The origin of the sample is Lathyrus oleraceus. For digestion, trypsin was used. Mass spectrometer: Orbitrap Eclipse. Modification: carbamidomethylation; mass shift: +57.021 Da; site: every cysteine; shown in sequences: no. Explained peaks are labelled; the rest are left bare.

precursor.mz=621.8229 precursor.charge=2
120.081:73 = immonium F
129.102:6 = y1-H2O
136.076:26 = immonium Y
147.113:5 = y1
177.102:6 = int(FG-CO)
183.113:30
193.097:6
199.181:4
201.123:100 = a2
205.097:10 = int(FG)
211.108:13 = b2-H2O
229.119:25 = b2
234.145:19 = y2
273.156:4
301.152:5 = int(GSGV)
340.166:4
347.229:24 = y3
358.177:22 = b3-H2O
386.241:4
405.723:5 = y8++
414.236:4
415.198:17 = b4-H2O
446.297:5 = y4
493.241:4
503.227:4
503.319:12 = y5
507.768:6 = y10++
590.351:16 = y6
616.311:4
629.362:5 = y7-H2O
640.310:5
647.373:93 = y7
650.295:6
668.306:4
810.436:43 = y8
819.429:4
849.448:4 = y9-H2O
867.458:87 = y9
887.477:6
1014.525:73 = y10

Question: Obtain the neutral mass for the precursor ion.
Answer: A neutral mass of 1241.631 Da follows from (m/z − 1.00728) × 2.

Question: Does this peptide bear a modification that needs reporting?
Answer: Modifications to report: none.

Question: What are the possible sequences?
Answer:
- EVFGYGSGVLSK | 99%

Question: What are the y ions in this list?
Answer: y1, y2, y3, y4, y5, y6, y7, y8, y9 and y10.

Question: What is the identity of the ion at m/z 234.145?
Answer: The peak at m/z 234.145 is y2: the last 2 residues (SK), charge 1+.